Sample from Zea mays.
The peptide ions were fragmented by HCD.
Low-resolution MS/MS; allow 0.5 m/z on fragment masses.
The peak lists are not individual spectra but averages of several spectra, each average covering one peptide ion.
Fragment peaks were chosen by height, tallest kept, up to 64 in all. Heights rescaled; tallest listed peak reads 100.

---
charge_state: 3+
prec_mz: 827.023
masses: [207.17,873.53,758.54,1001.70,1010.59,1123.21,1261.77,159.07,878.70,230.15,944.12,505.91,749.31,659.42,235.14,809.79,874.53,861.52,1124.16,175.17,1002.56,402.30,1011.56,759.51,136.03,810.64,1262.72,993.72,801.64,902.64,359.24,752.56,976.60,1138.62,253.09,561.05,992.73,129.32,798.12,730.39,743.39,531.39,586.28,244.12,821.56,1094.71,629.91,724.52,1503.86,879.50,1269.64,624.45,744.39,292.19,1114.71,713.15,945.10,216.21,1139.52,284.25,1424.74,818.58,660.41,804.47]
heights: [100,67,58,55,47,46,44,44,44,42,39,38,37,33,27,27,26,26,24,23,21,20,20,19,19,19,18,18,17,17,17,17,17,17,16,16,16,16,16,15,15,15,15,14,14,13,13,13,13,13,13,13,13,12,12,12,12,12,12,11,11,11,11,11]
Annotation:
207.17,a2
873.53,y7
758.54,y6
1001.70,y16^2
1010.59,y8
1123.21,y18^2
159.07,W immonium
878.70,y14^2
944.12,y15^2
505.91,y8^2
749.31,y18^3
659.42,y5
235.14,b2
809.79,y13^2
874.53,y7 M+1
861.52,b14^2 or b7
175.17,y1
402.30,y3
1011.56,y8 M+1
759.51,y6 M+1
752.56,y12^2
1138.62,y9
798.12,y19^3
531.39,y4
586.28,y14^3
1094.71,y17^2
629.91,y15^3
1503.86,y12
1269.64,y10
292.19,b3
1139.52,y9 M+1
660.41,y5 M+1
Hits:
1) SFGWDMHDSFMQHDVQELNR (0.99)
PTMs: none
Formula: C107H151N31O34S2
Matched intensity: 64%
Cleavages seen: 17 of 19
Order taken from the database: S9-F10, L18-N19